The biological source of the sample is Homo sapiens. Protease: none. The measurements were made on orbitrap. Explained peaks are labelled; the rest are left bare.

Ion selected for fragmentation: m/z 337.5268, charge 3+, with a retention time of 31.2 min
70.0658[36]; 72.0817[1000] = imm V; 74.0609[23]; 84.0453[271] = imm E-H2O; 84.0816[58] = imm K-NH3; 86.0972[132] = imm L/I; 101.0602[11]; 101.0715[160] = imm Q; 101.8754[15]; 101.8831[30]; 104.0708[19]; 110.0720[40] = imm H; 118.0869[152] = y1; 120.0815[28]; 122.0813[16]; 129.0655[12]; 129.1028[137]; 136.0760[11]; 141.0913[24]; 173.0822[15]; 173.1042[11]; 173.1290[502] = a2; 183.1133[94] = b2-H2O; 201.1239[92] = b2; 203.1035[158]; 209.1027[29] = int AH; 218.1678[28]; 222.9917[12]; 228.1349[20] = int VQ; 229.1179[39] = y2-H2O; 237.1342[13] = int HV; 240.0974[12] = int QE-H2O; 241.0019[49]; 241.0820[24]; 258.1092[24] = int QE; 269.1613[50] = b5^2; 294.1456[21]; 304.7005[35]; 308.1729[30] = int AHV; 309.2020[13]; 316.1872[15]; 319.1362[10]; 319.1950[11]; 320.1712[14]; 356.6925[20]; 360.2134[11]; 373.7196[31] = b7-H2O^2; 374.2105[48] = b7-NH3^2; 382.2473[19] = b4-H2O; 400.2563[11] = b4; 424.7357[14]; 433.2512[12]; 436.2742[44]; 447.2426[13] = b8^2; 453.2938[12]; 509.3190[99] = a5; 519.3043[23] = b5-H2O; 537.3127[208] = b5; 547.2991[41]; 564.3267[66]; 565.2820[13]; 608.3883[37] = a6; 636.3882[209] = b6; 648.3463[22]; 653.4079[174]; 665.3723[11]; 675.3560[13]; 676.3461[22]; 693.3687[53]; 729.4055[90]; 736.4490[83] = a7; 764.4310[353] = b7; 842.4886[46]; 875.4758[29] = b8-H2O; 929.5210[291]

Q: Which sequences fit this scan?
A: SLKAHVQEV - 99%